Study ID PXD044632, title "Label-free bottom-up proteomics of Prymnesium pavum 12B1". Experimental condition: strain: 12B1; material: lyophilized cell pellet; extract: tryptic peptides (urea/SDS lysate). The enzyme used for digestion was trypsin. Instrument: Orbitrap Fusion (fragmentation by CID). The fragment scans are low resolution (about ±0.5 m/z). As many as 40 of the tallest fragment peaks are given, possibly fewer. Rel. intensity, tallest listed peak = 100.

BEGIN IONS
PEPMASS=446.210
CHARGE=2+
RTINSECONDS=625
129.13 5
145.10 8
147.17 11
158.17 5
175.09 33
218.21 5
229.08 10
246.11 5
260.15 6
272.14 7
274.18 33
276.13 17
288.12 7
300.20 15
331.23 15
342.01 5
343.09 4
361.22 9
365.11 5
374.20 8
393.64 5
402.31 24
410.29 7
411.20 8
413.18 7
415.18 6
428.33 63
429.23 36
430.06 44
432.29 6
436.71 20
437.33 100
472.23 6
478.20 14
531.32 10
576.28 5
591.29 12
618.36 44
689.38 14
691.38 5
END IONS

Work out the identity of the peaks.
175.09 y(1); 288.12 y(2); 402.31 y(3); 531.32 y(4); 618.36 y(5); 374.20 y(6)²⁺; 145.10 b(2); 274.18 b(3); 361.22 b(4); 158.17 y(1)-NH3; 472.23 b(5)-H2O; 246.11 a(3); 576.28 a(6); 689.38 a(7); 437.33 p-H2O²⁺

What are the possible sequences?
{"SGESENIR": "99%"}

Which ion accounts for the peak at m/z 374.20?
The peak at m/z 374.20 comes from y(6)²⁺, that is, the last 6 residues (ESENIR), charge 2+.

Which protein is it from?
Piwi domain-containing protein (AB1Y20_012159, A0AB34IMP5), residues 586 to 593; number of other genes with the same peptide: 1.

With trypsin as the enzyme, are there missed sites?
Missed cleavages: none.